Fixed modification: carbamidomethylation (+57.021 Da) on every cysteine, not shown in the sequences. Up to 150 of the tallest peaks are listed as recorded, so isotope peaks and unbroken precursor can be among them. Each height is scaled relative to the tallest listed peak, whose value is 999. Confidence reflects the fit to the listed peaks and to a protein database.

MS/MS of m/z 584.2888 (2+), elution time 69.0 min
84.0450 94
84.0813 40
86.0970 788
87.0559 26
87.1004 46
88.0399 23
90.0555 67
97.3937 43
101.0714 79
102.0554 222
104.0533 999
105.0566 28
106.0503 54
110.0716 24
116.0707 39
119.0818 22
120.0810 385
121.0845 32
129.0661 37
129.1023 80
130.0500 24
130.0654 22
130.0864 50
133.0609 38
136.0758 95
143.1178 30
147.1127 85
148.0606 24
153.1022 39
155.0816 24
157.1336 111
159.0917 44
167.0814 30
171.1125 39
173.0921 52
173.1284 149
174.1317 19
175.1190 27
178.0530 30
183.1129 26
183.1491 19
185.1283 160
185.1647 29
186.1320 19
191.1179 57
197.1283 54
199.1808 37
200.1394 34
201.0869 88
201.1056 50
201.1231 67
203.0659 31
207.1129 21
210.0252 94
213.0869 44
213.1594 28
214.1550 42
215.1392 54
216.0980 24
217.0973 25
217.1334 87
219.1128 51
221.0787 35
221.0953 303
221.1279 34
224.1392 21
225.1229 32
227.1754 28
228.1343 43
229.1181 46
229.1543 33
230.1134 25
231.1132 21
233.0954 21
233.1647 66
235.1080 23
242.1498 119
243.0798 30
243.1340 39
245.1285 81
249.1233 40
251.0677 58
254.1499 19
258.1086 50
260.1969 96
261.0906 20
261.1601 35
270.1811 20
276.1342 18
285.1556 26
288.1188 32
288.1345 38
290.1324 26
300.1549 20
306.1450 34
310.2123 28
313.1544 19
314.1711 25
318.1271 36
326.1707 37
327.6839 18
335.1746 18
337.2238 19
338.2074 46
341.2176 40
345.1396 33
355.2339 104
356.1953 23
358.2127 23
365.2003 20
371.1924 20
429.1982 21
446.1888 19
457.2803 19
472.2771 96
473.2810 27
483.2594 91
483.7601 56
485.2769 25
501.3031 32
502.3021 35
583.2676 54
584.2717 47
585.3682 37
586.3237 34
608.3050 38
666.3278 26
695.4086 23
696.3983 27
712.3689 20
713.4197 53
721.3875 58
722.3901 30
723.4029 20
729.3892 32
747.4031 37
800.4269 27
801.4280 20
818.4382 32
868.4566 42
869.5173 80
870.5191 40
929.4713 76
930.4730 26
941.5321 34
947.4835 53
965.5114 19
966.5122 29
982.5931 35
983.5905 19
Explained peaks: 90.0555 y1 +A, 221.0953 y2 +M, 242.1498 b2 +QL, 355.2339 b3 +L, 502.3021 b4 +F, 747.4031 b7 +TSG, 818.4382 b8 +A, 947.4835 b9 +E, 224.1392 b2-H2O, 225.1229 b2-NH3, 337.2238 b3-H2O, 338.2074 b3-NH3, 485.2769 b4-NH3, 586.3237 b5-NH3, 729.3892 b7-H2O, 800.4269 b8-H2O, 929.4713 b9-H2O, 101.0714 a1, 214.1550 a2, 129.0661 internal GA, 173.0921 internal AE-CO, 199.1808 internal LL-CO, 201.0869 internal AE, 216.0980 internal SGA, 221.1279 internal FT-CO, 227.1754 internal LL, 231.1132 internal FT-H2O, 233.0954 internal EM-CO, 233.1647 internal LF-CO, 243.0798 internal EM-H2O, 249.1233 internal FT, 258.1086 internal GAE, 261.0906 internal EM, 261.1601 internal LF, 345.1396 internal SGAE, 84.0450 Imm-E-H2O, 86.0970 Imm-L/I, 102.0554 Imm-E, 104.0533 Imm-M, 120.0810 Imm-F, 87.1004 Imm-L/I isotope, 105.0566 Imm-M isotope, 121.0845 Imm-F isotope, 801.4280 b8-H2O isotope, 930.4730 b9-H2O isotope
Proposed peptide: QLLFTSGAEMA
ID confidence: almost certain
Modified residues: none; Backbone bonds with an ion: 7 of 10; Protein: Fructose-bisphosphate aldolase (PLOB_00017641, A0ABN8NH48); Taxon: Porites lobata; Measured neutral mass: 1166.563 Da; Cleavage: one end was not made by the enzyme

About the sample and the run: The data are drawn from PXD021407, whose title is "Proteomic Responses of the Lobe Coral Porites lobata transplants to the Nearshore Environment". In terms of species, the sample is from Porites lobata. Coral host S9 fraction in 6 M urea, centrifuged to remove zooxanthellae; reduced, alkylated, trypsin-digested; nanoLC C18 (5-35% acetonitrile, 90 min) on Q Exactive, top-20 DDA, triplicate injections, QC every 5th injection. The peptides result from digestion with trypsin. The fragmentation method was HCD, and the measurements were made on Q Exactive.